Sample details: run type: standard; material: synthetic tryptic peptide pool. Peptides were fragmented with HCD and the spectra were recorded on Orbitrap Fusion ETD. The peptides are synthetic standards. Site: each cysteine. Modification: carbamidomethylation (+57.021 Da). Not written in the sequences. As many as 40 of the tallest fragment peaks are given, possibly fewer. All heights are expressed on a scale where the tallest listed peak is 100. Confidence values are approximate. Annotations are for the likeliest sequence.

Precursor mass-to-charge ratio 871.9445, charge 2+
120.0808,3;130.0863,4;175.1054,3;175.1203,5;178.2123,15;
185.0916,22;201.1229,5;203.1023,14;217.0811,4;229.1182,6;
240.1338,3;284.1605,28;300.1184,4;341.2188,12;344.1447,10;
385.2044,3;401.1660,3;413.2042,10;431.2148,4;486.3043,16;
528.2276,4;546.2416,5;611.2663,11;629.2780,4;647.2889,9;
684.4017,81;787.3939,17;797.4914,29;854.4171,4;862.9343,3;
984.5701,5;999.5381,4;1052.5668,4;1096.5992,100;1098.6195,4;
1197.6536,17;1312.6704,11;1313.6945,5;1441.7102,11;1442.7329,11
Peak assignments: [(175.1203, "y1"), (486.3043, "y4"), (684.4017, "y6"), (797.4914, "y7"), (999.5381, "y9"), (1096.5992, "y10"), (1197.6536, "y11"), (1312.6704, "y12"), (1441.7102, "y13"), (203.1023, "b2"), (431.2148, "b4"), (546.2416, "b5"), (647.2889, "b6"), (185.0916, "b2-H2O"), (284.1605, "b3-H2O"), (413.2042, "b4-H2O"), (528.2276, "b5-H2O"), (629.2780, "b6-H2O"), (175.1054, "a2"), (862.9343, "prec-H2O²⁺"), (201.1229, "internal TV"), (217.0811, "internal DT"), (229.1182, "internal VE"), (300.1184, "internal PSD"), (344.1447, "internal VED"), (401.1660, "internal DTPS"), (1313.6945, "y12 iso1"), (1442.7329, "y13 iso1")]
Call: TTVEDTPSDIPTPTIR
Confidence in the match: 0.99
Mods: none
Bonds covered: 10 of 15
Termini: one end was not made by the enzyme
Residues the ladder does not order: S8-D9, P11-T12, P13-I15